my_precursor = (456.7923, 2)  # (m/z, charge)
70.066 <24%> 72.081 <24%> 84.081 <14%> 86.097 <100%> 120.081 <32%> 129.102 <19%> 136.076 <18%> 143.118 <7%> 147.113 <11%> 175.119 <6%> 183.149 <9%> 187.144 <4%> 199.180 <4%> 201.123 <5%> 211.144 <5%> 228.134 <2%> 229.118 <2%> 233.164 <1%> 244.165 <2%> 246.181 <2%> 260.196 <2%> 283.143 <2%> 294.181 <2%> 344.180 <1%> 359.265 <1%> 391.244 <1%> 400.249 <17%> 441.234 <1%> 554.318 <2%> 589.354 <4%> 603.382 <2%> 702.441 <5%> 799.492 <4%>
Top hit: IPTELIVK
How sure: 99%
Error: +1.0 ppm | Share of listed intensity explained: 72% | Backbone bonds with an ion: 6 of 7 | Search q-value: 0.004
Fragment annotation: 86.097: Imm-L/I | 72.081: Imm-V | 70.066: Imm-P | 129.102: y1-H2O | 400.249: y7++ | 84.081: Imm-K-NH3 | 147.113: y1 | 183.149: a2 | 211.144: b2 | 702.441: y6 | 799.492: y7 | 246.181: y2 | 554.318: b5 | 294.181: b3-H2O | 391.244: y7-H2O++ | 344.180: internal TEL | 359.265: y3 | 441.234: b4

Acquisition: The enzyme used for digestion was trypsin. Data acquired on Q Exactive HF.